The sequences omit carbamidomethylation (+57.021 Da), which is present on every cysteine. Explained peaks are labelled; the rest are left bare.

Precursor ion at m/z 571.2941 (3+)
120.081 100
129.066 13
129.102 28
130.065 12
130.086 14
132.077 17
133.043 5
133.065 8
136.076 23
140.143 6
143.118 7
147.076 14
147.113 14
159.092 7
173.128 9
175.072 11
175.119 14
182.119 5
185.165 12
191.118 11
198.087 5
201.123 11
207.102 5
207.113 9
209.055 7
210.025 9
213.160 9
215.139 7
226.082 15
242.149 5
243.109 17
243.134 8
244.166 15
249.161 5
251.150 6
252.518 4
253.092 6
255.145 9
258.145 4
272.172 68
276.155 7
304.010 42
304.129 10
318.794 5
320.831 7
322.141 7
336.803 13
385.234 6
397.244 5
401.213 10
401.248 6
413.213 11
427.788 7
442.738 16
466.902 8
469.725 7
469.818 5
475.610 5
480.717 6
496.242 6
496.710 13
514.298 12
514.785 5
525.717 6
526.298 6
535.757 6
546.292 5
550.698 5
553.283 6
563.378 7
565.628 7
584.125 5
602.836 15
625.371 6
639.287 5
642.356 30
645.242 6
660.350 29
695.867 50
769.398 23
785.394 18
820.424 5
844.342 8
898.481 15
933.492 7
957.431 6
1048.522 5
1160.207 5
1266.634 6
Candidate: no peptide assigned
Precursor neutral mass: 1710.860 Da

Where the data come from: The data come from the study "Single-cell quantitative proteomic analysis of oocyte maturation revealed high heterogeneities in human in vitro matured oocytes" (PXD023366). The sample was sourced from Homo sapiens. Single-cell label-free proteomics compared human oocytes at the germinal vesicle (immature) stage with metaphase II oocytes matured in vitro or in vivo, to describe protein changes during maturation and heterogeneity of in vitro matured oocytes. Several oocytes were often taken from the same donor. The sample: material: oocyte (single cell); time: germinal vesicle stage; treatment: none (immature). Digest: trypsin. For these measurements the instrument was Q Exactive HF and fragmentation was done by HCD.